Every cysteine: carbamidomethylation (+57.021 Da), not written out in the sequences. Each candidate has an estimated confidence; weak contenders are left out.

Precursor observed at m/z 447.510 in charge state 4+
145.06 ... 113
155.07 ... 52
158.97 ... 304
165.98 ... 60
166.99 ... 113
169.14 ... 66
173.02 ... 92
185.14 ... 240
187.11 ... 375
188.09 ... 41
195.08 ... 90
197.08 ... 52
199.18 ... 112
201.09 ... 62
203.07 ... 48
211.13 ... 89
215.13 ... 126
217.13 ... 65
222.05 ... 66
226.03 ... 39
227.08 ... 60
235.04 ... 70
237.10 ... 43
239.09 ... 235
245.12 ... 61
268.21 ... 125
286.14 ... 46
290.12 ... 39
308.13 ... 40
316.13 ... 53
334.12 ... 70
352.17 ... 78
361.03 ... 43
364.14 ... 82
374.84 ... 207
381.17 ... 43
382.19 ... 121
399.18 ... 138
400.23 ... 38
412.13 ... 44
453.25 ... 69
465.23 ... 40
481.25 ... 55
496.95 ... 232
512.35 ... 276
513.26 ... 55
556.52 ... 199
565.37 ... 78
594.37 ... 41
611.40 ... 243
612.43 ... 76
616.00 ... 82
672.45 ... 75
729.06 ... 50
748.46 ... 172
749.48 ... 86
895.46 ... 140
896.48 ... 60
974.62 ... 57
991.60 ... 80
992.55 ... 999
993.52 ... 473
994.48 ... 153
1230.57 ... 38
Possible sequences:
- SAATLITHPFHVITLR[Label:13C(6)15N(4)], almost certain
Modified residues: a heavy SILAC label on R16
Formula: C76[13C]6H133N19[15N]4O21
Monoisotopic mass: 1786.0129 Da
Intensity explained: 58%
Backbone bonds with an ion: 12 of 15
Order not shown by the fragments: S1-A2, A3-T4, T14-L15
Ions assigned:
158.97 b2
185.14 y1
374.84 y6++
381.17 y3-H2O
382.19 y3-NH3
399.18 y3
400.23 y3 isotope
496.95 y8++
512.35 y4
513.26 y4 isotope
556.52 y9-H2O++
565.37 y9++
594.37 y5-NH3
611.40 y5
612.43 y5 isotope
616.00 y10++
672.45 y11++
729.06 y12++
748.46 y6
749.48 y6 isotope
895.46 y7
896.48 y7 isotope
992.55 y8
993.52 y8 isotope
1230.57 y10

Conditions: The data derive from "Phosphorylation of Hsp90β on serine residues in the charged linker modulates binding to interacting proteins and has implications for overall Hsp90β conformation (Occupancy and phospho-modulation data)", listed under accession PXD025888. Sample: Homo sapiens. What were the spectra measured on? Orbitrap Fusion. The fragment scans are low resolution (about ±0.5 m/z).